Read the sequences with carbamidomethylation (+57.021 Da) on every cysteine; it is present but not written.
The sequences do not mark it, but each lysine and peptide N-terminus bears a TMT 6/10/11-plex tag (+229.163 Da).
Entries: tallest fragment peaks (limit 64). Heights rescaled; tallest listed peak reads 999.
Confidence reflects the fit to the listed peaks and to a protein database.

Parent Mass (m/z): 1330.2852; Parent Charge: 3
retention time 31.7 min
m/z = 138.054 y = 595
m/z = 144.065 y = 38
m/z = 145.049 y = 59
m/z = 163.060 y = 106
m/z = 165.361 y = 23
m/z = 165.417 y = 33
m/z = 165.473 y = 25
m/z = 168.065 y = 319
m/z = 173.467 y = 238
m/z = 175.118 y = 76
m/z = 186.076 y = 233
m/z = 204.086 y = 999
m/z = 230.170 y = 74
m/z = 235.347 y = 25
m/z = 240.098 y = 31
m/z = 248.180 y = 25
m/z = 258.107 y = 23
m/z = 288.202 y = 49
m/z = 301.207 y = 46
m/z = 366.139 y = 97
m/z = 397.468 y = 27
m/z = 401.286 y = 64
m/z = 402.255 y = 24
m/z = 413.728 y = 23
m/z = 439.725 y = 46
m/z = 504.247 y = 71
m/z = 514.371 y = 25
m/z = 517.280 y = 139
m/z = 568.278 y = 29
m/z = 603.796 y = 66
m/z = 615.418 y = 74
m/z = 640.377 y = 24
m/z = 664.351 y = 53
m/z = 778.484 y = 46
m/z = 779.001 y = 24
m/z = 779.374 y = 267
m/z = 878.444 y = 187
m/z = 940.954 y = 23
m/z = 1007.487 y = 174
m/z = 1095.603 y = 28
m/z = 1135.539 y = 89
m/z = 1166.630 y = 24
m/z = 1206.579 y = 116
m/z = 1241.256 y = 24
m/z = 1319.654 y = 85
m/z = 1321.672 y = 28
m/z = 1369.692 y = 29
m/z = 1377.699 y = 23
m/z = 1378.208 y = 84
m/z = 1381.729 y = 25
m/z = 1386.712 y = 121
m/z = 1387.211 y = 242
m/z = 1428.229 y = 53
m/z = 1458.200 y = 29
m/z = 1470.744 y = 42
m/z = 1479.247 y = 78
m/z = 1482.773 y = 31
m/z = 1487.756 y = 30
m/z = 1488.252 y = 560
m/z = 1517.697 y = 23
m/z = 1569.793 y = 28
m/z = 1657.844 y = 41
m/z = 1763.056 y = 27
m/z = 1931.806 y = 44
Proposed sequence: ATDFDVEQALSSTTNAN[Glycan:HexNAc2Hex5]YTLIIR
Reliability: very likely, 90%
Modifications: an N-glycan of composition HexNAc2Hex5 on N17
Monoisotopic mass: 3987.8409 Da
Mass error: -1.8 ppm
Ions assigned:
HexNAc fragment: 138.054
HexNAc fragment: 144.065
HexNAc-2H2O: 168.065
y1: 175.118
HexNAc-H2O: 186.076
HexNAc: 204.086
intact tag: 230.170
int(EQ-H2O): 240.098
int(EQ): 258.107
y2: 288.202
b1: 301.207
HexHexNAc: 366.139
y3: 401.286
b2: 402.255
y4: 514.371
b3: 517.280
y5: 615.418
b4: 664.351
y6: 778.484
b5: 779.374
b6: 878.444
b7: 1007.487
b8: 1135.539
b9: 1206.579
b10: 1319.654
Y0++: 1386.712
Y0++ isotope: 1387.211
Y1++: 1488.252

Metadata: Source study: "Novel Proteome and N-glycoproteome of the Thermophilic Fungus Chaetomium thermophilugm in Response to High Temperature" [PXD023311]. Sample: Thermochaetoides thermophila. Conditions of this sample: strain: CGMCC 3.17990; material: mycelium; medium: CCM medium; time: 3 days growth; temperature: 30, 50 and 55 °C mixed in one TMT set; fraction: 5. The protease here was trypsin. The instrument in this experiment was Q Exactive Plus; ions were fragmented by HCD.